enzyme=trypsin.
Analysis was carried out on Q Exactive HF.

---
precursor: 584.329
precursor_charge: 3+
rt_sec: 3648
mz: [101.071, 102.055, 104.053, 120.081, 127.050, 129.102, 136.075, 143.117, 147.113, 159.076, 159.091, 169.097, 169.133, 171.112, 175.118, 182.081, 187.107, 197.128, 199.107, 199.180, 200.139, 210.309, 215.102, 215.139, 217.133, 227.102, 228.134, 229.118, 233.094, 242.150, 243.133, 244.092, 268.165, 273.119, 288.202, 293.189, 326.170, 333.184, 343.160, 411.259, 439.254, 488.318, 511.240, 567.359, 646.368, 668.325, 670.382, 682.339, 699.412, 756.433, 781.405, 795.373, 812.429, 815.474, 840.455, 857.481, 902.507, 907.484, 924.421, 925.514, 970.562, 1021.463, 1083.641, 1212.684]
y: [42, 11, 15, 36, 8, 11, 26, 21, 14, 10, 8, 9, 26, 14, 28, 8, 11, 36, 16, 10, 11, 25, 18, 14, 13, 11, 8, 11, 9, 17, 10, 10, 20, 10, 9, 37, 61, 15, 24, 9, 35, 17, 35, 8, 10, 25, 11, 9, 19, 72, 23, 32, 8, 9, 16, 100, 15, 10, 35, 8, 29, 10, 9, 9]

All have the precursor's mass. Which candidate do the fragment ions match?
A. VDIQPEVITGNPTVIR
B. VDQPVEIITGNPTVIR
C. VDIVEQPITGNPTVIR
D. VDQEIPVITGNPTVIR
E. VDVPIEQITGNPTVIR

Candidate B, VDQPVEIITGNPTVIR.

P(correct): 0.99
Matched peaks:
y8+ 857.48
y7+ 756.43
int(PVE) 326.17
immonium Q 101.07
y5++ 293.19
int(PVEI) 439.25
y9+ 970.56
y1+ 175.12
b6+ 668.33
b3+ 343.16
b7+ 781.41
y6+ 699.41
b2+ 215.10
y4+ 488.32
y8-NH3+ 840.46
a2+ 187.11
immonium E 102.06
int(TGN) 273.12
y2+ 288.20
int(PTVI) 411.26
y10+ 1083.64
y11+ 1212.68
y5-H2O+ 567.36